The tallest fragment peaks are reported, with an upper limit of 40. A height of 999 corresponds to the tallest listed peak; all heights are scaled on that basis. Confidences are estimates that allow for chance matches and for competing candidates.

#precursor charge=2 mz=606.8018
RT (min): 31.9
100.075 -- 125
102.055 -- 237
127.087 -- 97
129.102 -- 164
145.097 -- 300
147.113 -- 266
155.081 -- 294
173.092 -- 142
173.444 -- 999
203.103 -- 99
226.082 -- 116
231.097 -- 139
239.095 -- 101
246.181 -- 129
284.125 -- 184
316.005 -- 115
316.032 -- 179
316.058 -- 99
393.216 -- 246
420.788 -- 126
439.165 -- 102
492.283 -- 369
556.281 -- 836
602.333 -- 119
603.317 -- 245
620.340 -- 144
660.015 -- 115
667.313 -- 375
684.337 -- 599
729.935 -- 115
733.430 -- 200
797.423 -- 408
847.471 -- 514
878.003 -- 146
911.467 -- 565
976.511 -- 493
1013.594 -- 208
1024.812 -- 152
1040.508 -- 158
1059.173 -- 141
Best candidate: ATENLQYM[+15.9949]VK
Match confidence: 0.99
Alternatives: none
Modified residues: oxidation on M8 | Calculated mass: 1211.5856 Da | Mass error: +2.8 ppm | Source protein: Protein MMS22-like (MMS22L, Q6ZRQ5) | Residues: 1133-1142 | Observed mass: 1211.589 Da
Explained peaks: immonium E 102.055, y1-H2O 129.102, a2 145.097, y1 147.113, b2-H2O 155.081, b2 173.092, int TE-CO 203.103, int TE 231.097, y2 246.181, b3-H2O 284.125, y3 393.216, int QYM[+15.9949] 439.165, y4-CH4SO 492.283, y4 556.281, y5-CH4SO 620.340, y5-NH3 667.313, y5 684.337, y6 797.423, y7-CH4SO 847.471, y7 911.467, y8-CH4SO 976.511, y8 1040.508

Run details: The analysed material came from Homo sapiens. Prep note: protease digestion skipped. The peptides were measured on Orbitrap Fusion.